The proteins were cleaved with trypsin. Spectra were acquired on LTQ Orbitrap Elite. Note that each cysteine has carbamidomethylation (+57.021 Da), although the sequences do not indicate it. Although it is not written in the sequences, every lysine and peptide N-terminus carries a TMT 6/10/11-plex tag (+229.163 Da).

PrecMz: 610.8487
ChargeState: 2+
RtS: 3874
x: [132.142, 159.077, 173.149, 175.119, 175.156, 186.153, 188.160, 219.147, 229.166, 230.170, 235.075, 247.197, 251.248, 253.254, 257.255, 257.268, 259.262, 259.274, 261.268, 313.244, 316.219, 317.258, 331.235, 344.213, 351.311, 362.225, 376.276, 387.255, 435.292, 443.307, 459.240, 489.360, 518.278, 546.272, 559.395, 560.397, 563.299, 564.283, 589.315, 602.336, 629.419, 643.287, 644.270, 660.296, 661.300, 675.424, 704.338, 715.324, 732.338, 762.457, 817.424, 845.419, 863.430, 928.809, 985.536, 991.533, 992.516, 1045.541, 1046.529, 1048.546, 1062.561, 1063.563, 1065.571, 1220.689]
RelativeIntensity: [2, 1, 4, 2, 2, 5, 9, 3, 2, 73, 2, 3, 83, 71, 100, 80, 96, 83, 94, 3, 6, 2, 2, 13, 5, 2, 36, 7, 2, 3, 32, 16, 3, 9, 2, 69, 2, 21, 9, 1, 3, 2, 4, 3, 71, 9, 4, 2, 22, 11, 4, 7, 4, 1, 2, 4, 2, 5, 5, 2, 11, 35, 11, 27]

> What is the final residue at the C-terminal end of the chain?
Lysine, i.e. K.

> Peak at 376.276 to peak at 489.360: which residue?
Gap of 113.084 observed, consistent with residue mass 113.084 for leucine or isoleucine (L/I).

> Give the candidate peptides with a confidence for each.
NDSN[+0.9840]AIK (99%)

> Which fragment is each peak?
230.17: whole tag
316.22: a1
344.21: b1
376.28: y1
459.24: b2
489.36: y2
518.28: a3
546.27: b3
560.40: y3
602.34: parent-NH3²⁺
643.29: b4-H2O
644.27: b4-NH3
661.30: b4
675.42: y4
704.34: a5
732.34: b5
762.46: y5
817.42: a6
845.42: b6
1220.69: parent